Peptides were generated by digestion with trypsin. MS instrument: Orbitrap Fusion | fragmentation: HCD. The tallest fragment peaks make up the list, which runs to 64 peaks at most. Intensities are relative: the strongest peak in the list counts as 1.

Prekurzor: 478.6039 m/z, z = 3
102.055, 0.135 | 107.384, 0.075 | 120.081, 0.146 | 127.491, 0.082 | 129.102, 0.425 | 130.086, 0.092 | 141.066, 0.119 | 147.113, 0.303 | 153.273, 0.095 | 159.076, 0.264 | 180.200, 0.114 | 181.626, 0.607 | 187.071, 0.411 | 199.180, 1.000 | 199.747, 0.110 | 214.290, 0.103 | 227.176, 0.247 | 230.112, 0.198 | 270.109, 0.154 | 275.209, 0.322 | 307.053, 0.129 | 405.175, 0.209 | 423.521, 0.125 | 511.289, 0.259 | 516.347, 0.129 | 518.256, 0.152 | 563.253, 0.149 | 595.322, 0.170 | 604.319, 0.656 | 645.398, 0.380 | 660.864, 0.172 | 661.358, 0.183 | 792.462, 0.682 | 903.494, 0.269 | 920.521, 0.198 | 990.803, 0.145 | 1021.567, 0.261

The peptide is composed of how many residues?
It has 12 residues.

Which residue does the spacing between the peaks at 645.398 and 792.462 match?
Gap of 147.064 observed, consistent with residue mass 147.068 for phenylalanine (F).

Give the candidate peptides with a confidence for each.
{"LLGETQFEQIKK": "very high"}

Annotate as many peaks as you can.
102.06 → imm E
120.08 → imm F
129.10 → y1-H2O
130.09 → y1-NH3
147.11 → y1
159.08 → GE-CO internal
187.07 → GE internal
199.18 → a2
227.18 → b2
230.11 → TQ internal
275.21 → y2
405.18 → QFE internal
511.29 → y8(2+)
516.35 → y4
595.32 → y10-H2O(2+)
604.32 → y10(2+)
645.40 → y5
660.86 → y11(2+)
792.46 → y6
903.49 → y7-NH3
920.52 → y7
1021.57 → y8

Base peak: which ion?
The peak at m/z 199.180 is the ion a2, which here means the first 2 residues (LL), charge 1+, minus CO.